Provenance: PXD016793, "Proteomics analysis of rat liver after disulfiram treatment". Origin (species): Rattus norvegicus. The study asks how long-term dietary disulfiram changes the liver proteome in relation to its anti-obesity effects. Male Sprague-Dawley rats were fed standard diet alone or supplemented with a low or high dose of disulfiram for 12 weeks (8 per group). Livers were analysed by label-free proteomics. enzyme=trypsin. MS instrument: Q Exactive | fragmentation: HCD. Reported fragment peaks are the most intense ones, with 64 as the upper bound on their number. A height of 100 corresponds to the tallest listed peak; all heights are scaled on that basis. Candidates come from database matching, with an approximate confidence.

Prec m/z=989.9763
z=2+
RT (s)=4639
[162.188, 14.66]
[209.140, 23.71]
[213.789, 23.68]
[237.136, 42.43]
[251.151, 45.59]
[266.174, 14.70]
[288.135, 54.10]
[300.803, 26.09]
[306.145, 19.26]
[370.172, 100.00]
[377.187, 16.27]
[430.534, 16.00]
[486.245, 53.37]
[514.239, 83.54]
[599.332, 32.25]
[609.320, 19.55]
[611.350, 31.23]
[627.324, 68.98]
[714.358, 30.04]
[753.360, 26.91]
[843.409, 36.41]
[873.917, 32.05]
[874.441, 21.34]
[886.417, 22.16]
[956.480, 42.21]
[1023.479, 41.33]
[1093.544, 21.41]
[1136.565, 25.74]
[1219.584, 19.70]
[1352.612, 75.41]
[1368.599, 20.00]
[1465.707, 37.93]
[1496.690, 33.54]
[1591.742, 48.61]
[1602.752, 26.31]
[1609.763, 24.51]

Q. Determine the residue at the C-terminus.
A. Aspartate (D).

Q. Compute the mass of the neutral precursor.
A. It comes to 1977.938 Da, via (m/z − 1.00728) × 2.

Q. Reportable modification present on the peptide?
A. Yes. On the peptide: carbamidomethylation on C11.

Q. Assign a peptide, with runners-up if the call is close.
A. GTFAHLSELHC(cam)DKLHVD (near certain)

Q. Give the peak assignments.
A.
ion	m/z
internal HV-CO	209.140
internal HV	237.136
internal HL	251.151
b3-H2O	288.135
b3	306.145
y3	370.172
b4	377.187
a5	486.245
b5	514.239
a6	599.332
b6-H2O	609.320
y5	611.350
b6	627.324
b7	714.358
b8	843.409
b15²⁺	873.917
y7	886.417
b9	956.480
y8	1023.479
b10	1093.544
y9	1136.565
y11	1352.612
b12	1368.599
y12	1465.707
b13	1496.690
b14-H2O	1591.742
y13	1602.752
b14	1609.763